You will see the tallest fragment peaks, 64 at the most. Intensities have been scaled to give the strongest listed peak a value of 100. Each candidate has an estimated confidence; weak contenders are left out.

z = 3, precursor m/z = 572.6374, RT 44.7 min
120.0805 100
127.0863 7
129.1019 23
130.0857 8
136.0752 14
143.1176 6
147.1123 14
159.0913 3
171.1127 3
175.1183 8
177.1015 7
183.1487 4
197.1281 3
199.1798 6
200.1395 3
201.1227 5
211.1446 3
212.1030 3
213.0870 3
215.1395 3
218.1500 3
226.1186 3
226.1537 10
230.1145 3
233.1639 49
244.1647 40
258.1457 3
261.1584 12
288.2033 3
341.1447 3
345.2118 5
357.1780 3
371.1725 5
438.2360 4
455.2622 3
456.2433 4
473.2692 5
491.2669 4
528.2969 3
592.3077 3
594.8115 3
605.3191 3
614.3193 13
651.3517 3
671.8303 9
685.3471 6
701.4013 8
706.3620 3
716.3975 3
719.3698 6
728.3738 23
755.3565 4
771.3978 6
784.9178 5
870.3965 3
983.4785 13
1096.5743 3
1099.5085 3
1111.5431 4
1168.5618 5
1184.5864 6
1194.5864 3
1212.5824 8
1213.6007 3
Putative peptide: FLLDGDRITPDQTPK
Match probability: 99%
Alternatives: none found
Mods: none; Chemical formula: C76H122N20O25; Source protein: Rad60/SUMO-like domain-containing protein (PTTT1_LOCUS14122, A0A8J9S3D1); Position in protein: 35-49; Protein's organism: Phaeodactylum tricornutum; Measured neutral mass: 1714.890 Da
Labelled peaks: 120.08 [Imm-F] | 129.10 [y1-H2O] | 130.09 [y1-NH3] | 147.11 [y1] | 197.13 [internal IT-H2O] | 212.10 [internal QT-H2O] | 213.09 [internal PD] | 215.14 [internal IT] | 226.15 [y2-H2O] | 230.11 [internal QT] | 233.16 [a2] | 244.16 [y2] | 261.16 [b2] | 341.14 [internal PDQ] | 345.21 [y3] | 455.26 [y4-H2O] | 456.24 [y4-NH3] | 473.27 [y4] | 528.30 [y9 2+] | 605.32 [y11-H2O 2+] | 614.32 [y11 2+] | 671.83 [y12 2+] | 685.35 [y6] | 719.37 [y13-H2O 2+] | 728.37 [y13 2+] | 784.92 [y14 2+]

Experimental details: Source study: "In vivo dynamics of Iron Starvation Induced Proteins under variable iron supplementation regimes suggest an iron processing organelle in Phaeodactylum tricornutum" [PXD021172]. The sample is from Phaeodactylum tricornutum. The digest was prepared with trypsin. Source instrument: Q Exactive Plus.